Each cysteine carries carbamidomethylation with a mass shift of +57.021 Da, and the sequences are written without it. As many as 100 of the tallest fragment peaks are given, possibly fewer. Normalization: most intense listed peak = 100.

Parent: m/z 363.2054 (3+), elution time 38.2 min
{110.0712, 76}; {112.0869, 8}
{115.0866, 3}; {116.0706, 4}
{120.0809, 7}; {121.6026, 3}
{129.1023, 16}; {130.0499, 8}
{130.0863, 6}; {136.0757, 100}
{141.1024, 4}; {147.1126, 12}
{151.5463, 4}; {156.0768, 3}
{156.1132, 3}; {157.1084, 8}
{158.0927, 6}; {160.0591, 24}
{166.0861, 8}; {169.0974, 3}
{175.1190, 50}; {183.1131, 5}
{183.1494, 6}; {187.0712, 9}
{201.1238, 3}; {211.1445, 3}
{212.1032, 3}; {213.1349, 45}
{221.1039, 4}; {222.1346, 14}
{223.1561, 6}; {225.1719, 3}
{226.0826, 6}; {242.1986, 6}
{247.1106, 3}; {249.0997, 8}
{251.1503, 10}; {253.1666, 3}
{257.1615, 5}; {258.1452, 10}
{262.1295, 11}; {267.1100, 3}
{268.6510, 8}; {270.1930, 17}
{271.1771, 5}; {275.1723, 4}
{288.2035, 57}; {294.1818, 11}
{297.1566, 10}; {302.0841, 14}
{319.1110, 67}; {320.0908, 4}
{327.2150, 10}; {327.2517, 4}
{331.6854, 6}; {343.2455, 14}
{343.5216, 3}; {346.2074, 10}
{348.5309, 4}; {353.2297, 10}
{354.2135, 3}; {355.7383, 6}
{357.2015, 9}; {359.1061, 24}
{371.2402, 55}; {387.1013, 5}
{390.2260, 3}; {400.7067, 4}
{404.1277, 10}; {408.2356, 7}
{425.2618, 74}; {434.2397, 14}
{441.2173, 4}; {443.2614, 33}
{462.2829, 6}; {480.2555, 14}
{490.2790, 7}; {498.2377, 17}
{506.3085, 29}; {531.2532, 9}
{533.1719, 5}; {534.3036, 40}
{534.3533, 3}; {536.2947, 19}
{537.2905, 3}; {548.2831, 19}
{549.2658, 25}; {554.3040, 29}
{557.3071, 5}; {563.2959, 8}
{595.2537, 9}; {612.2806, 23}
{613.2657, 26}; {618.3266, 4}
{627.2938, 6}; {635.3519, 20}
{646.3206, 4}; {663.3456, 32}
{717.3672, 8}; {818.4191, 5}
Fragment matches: 110.0712 [imm. H], 112.0869 [imm. R-NH3], 136.0757 [imm. Y], 157.1084 [y1-H2O], 158.0927 [y1-NH3], 175.1190 [y1], 213.1349 [y3 2+], 223.1561 [internal HL-CO], 242.1986 [a2], 249.0997 [internal EH-H2O], 251.1503 [internal HL], 253.1666 [b2-NH3], 267.1100 [internal EH], 268.6510 [y4-H2O 2+], 270.1930 [b2], 271.1771 [y2-NH3], 288.2035 [y2], 343.2455 [a3], 353.2297 [b3-H2O], 354.2135 [b3-NH3], 357.2015 [parent-H2O 3+], 371.2402 [b3], 400.7067 [b6 2+], 408.2356 [y3-NH3], 425.2618 [y3], 506.3085 [a4], 534.3036 [b4], 536.2947 [y4-H2O], 554.3040 [y4], 635.3519 [a5], 646.3206 [b5-NH3], 663.3456 [b5], 717.3672 [y5], 818.4191 [y6]
Peptide: RLTYEHLR
Confidence: 99%
Formula: C48H78N16O13
Error: +0.9 ppm
Bond coverage: 6 of 7

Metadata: Protein cleavage by trypsin. Fragmentation: HCD; instrument: Orbitrap Exploris 480.